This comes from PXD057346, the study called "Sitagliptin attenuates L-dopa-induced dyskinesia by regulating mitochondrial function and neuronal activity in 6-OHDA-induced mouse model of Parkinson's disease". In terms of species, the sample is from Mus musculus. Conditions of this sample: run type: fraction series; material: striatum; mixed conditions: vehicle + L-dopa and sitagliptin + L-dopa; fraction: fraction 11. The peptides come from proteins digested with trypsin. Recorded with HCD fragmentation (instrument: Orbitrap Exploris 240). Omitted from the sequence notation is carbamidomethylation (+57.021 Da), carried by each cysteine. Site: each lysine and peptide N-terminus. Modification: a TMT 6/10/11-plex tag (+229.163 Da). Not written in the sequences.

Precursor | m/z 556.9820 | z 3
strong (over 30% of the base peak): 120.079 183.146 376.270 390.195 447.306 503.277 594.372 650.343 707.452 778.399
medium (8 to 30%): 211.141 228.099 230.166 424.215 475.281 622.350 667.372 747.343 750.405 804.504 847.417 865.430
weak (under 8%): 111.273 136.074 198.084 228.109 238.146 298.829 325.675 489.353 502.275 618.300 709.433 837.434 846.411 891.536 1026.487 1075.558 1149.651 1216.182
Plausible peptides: {"CLFQSPLFAK": "99%"}
Mass error: -13.9 ppm | Intensity explained: 85% | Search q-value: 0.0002 | Protein: Histone-arginine methyltransferase CARM1 (Carm1, Q9WVG6) | Position in protein: 421-430 | Taxon: Mus musculus
Ion assignments: 120.079 [immonium F], 183.146 [int. PL-CO], 211.141 [int. PL], 230.166 [whole tag], 376.270 [y1], 390.195 [b1], 447.306 [y2], 475.281 [a2], 503.277 [b2], 594.372 [y3], 622.350 [a3], 650.343 [b3], 707.452 [y4], 750.405 [a4], 778.399 [b4], 804.504 [y5], 837.434 [a5], 847.417 [b5-H2O], 865.430 [b5], 891.536 [y6], 1075.558 [b7]